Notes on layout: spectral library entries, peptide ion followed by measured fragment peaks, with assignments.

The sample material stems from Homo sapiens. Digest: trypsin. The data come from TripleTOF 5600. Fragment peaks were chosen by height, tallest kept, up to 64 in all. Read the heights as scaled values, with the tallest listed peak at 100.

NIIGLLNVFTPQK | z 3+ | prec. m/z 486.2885
86.096 49 immonium L/I
120.082 19 immonium F
186.087 13
200.139 46 a2
201.083 16
201.129 13
226.120 19
228.131 38 b2
258.157 16
274.185 22
275.180 13
326.194 11
337.181 21
341.218 21 b3
365.216 16
372.230 61 y3
375.236 21
385.240 11
395.235 16
398.237 16 b4
403.230 19
446.278 22
450.248 11
455.238 21
462.264 13
469.189 12
472.349 13
473.275 41 y4
494.295 16 b5-NH3
511.320 27 b5
514.274 11
531.258 13
531.295 100
547.311 27
547.336 24
586.443 12
598.340 11
611.297 12
612.319 19
620.306 19
620.351 84 y5
621.345 16
624.395 18
629.315 13
630.323 16
630.378 18
634.303 13
719.405 22 y6
719.425 13
727.393 48
727.430 38
728.408 12
729.380 19
738.461 13 b7
739.468 13
747.451 11
798.471 13
814.426 58
815.470 13
833.460 32 y7
834.464 38
927.503 11
927.556 11
928.527 24 y8-H2O
How sure: 99%

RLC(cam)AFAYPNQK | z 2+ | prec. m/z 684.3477
84.082 8 immonium K-NH3
212.102 17
230.111 18
231.100 8
240.113 15
257.158 15 y2-H2O
258.141 13 y2-NH3
340.158 13 internal PNQ
341.183 8
355.167 15
372.191 15 y3-NH3
430.235 10
452.224 8
456.237 8
469.238 13 y4-NH3
469.252 9
486.245 15
486.265 17 y4
486.283 8
501.265 18 b4
538.292 8
556.300 16
556.328 18
603.308 10
620.325 14
632.321 10
648.319 8 b5
674.344 8
675.836 23 precursor-NH3^2
691.379 49
702.347 15 b6-NH3
719.354 41
719.372 51 b6
719.396 12
823.343 9
837.419 8
838.435 10
840.349 10
840.400 10
854.401 18
854.424 53 a7
854.457 53
855.415 13
865.430 8
882.389 31
882.425 100 b7
882.464 32
909.496 9
939.463 10
996.485 8
1040.469 14
1040.520 13
1065.549 13
1093.513 13 b9
1093.547 36
1139.530 10
1139.577 20
1193.602 12
1221.535 8
How sure: 99%

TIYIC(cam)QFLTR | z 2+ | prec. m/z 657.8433
86.097 26 immonium L/I
120.080 36 immonium F
129.100 12
136.073 23
187.145 58 a2
215.141 20 b2
229.126 9
243.151 10
244.090 10
244.159 9
249.163 23
258.139 9
276.166 14 y2
284.151 10
289.085 9
378.203 20 b3
389.246 12 y3
437.184 10 internal YIC(cam)
451.742 15
486.212 11
536.317 15 y4
547.335 22
635.318 9
642.319 20
642.357 20
646.373 16 y5-H2O
664.355 12
664.392 12
676.368 14
699.361 10
761.392 25
761.429 20
763.366 12
763.417 32
788.412 9
789.377 38
789.417 15
824.369 20
824.398 72 y6
824.450 15
833.446 17
835.396 14
857.487 9
874.492 32
890.444 10
892.443 13
902.487 26
902.518 18
921.424 12
923.445 42
937.457 45
937.504 27 y7
945.505 17
951.365 9
1021.479 9
1044.601 15
1049.553 15
1070.497 38
1070.544 9
1100.519 40
1100.558 100 y8
1100.596 20
1250.611 9
How sure: 99%